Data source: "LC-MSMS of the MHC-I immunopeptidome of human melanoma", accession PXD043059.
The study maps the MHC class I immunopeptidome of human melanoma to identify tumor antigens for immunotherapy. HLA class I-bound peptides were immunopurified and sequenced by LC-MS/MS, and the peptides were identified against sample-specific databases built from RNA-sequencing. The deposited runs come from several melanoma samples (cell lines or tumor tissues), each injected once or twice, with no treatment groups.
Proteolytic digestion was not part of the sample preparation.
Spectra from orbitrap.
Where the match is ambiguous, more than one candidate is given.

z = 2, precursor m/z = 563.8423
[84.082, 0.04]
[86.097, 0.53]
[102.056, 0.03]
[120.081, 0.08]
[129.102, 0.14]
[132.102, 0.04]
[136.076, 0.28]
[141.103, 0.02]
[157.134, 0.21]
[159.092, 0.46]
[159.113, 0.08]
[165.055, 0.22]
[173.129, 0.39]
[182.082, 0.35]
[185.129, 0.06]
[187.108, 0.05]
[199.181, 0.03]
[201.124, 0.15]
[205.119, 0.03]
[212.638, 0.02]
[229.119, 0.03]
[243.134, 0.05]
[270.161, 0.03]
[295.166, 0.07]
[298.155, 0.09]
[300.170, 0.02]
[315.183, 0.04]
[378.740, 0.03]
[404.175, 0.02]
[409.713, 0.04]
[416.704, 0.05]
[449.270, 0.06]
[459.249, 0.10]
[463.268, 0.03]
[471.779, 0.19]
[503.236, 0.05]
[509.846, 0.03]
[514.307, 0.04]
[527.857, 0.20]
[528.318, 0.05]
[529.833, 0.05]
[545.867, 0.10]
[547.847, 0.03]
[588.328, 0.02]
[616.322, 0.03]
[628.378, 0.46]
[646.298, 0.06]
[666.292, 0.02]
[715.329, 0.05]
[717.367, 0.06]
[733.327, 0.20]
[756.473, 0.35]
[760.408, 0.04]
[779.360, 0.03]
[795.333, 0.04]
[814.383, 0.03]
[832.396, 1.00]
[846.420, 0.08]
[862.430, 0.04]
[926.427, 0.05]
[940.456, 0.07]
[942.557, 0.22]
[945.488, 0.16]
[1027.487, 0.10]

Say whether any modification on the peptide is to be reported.
Nope.

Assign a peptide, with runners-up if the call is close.
ALWKGRPLSV
Confidence: 99%

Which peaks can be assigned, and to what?
205.119: y2
628.378: y6
756.473: y7
378.740: y7(2+)
942.557: y8
471.779: y8(2+)
528.318: y9(2+)
185.129: b2
187.108: y2-H2O
463.268: y8-NH3(2+)
157.134: a2
84.082: imm(K-NH3)
86.097: imm(L/I)
159.092: imm(W)

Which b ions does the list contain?
b2.

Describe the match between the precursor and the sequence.
The calculated m/z comes out at 563.8402, for an error of +3.7 ppm.